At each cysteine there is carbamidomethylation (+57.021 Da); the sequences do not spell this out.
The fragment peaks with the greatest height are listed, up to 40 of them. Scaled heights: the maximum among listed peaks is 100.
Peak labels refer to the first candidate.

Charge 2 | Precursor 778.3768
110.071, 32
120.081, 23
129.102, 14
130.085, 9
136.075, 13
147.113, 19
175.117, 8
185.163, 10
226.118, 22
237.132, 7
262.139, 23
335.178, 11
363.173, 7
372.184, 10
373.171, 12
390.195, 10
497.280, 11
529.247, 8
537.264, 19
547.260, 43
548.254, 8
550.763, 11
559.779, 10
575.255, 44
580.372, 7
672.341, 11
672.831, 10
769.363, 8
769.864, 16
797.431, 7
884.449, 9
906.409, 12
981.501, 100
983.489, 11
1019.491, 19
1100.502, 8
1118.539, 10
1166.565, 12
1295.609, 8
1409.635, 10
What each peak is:
ion	m/z
y1 +K	147.113
y2 +D	262.139
y3 +Q	390.195
y4 +F	537.264
y7 +SFL	884.449
y8 +P	981.501
y9++ +H	559.779
y11++ +PQ	672.341
b5	575.255
b8 +PSF	906.409
b9 +L	1019.491
b10 +F	1166.565
b12 +QD	1409.635
y1-H2O	129.102
y1-NH3	130.085
y3-H2O	372.184
y3-NH3	373.171
a5	547.260
precursor-H2O++	769.363
precursor-NH3++	769.864
int PQ	226.118
Imm-H	110.071
Imm-F	120.081
Interpretation: (-17.03)-QTPQHPSFLFQDK
ID confidence: 0.99
Other contenders: nothing close
Mods: cyclisation to pyroglutamate on the N-terminus
Theoretical neutral mass: 1554.7467 Da
Mass error: -4.9 ppm
Bonds covered: 9 of 12
Protein match: Galectin-3-binding protein (LGALS3BP, Q08380)
Residues: 462-474

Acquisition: The sample analysed here came from Homo sapiens. The method of fragmentation was HCD.